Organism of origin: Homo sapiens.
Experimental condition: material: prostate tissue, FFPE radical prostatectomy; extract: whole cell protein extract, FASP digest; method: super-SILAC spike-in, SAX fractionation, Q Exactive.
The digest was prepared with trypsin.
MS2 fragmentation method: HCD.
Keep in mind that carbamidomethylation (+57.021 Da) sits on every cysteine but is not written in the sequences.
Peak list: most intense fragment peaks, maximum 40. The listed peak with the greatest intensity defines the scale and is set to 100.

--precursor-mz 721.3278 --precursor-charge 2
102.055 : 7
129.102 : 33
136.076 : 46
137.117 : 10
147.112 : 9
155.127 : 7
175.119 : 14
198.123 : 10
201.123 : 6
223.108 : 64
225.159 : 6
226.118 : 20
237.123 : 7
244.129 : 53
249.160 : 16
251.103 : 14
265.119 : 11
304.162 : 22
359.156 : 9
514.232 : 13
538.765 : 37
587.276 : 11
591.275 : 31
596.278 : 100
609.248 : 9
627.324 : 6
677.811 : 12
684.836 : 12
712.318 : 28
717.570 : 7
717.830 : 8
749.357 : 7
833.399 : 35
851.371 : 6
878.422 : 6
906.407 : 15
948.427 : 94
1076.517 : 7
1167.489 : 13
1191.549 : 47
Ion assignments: 175.119 [y1], 304.162 [y2], 591.275 [y5], 833.399 [y7], 948.427 [y8], 1076.517 [y9], 538.765 [y9 2+], 1191.549 [y10], 596.278 [y10 2+], 677.811 [y11 2+], 251.103 [b2], 609.248 [b5], 851.371 [b7], 587.276 [y10-H2O 2+], 223.108 [a2], 712.318 [prec-H2O 2+], 244.129 [internal N(+0.98)K], 359.156 [internal N(+0.98)KD], 102.055 [immonium E], 136.076 [immonium Y]
Interpretation: SYN(+0.98)KDLESAEER
How sure: very strong
Modifications: deamidation on N3; Calculated mass: 1440.6369 Da; Precursor error: +2.9 ppm; Bond coverage: 8 of 11; Source protein: 26S proteasome non-ATPase regulatory subunit 3 (PSMD3, O43242); Taxon: Homo sapiens